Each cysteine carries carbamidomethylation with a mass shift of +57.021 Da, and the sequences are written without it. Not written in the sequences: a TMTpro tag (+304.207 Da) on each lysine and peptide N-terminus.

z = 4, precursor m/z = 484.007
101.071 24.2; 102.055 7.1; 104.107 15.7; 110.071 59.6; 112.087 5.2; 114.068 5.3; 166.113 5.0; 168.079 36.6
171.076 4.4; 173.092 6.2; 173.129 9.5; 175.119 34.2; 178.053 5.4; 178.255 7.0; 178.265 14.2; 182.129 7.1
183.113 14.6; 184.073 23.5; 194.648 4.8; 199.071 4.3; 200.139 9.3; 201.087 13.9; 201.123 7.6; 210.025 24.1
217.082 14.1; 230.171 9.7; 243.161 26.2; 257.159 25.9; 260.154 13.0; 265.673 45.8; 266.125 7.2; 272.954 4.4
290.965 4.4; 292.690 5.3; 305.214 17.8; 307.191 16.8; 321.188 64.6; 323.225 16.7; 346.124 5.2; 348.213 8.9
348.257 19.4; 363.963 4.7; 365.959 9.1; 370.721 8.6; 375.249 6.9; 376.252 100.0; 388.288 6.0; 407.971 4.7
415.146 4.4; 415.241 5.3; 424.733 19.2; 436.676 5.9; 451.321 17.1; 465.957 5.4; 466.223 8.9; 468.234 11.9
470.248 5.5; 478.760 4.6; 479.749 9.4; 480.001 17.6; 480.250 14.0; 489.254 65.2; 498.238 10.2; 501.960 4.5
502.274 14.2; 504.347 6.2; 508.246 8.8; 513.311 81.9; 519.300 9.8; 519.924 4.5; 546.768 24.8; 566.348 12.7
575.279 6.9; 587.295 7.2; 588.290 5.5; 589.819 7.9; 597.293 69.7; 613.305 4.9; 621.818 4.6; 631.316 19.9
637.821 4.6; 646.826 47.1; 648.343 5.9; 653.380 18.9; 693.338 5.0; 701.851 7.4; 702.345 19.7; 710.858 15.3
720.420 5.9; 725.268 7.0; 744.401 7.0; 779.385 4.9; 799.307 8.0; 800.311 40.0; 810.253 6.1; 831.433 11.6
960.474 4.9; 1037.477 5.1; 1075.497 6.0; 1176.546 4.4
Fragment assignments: 376.252 [b1] | 513.311 [b2] | 597.293 [y10++] | 489.254 [y8++] | 321.188 [b3++] | 110.071 [imm H] | 646.826 [y11++] | 175.119 [y1] | 257.159 [b2++] | 546.768 [y9++] | 101.071 [imm Q] | 631.316 [y5-NH3] | 702.345 [y12-NH3++] | 348.257 [a1] | 424.733 [y7++] | 305.214 [whole tag] | 480.001 [parent-NH3++++ isotope] | 710.858 [y12++] | 183.113 [internal VT-H2O] | 502.274 [y4-NH3] | 217.082 [internal TD] | 480.250 [y8-H2O++] | 260.154 [y4++] | 831.433 [y7-NH3] | 519.300 [y4] | 173.129 [internal VT-CO] | 479.749 [parent-NH3++++] | 370.721 [b4++] | 201.123 [internal VT] | 701.851 [y12-H2O++] | 266.125 [internal HQ] | 102.055 [imm E] | 744.401 [y6-NH3] | 1075.497 [y9-NH3] | 648.343 [y5] | 588.290 [y10-H2O++] | 470.248 [b6-NH3++] | 415.241 [y3-NH3] | 112.087 [imm R-NH3] | 346.124 [internal TDE] | 166.113 [y2++] | 960.474 [y8-NH3] | 779.385 [y13++] | 478.760 [b6++] | 637.821 [y11-H2O++] | 519.924 [y13+++] | 1176.546 [y10-NH3] | 199.071 [internal TD-H2O]
First choice: AHQVTDESLESTRR (0.99)
Modifications: only the fixed ones; Chemical formula: C73[13C]7H134N24[15N]2O29; Explained intensity: 63%; Cleavages seen: 11 of 13; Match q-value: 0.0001; Source protein: Synaptosomal-associated protein 23 (Snap23, O09044); Position in protein: 13-26; Protein's organism: Mus musculus; Precursor neutral mass: 1931.999 Da

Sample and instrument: Species sampled: Mus musculus. The sample: material: heart. Proteolysis: trypsin. Spectra were acquired by HCD fragmentation; the instrument was Orbitrap Fusion Lumos.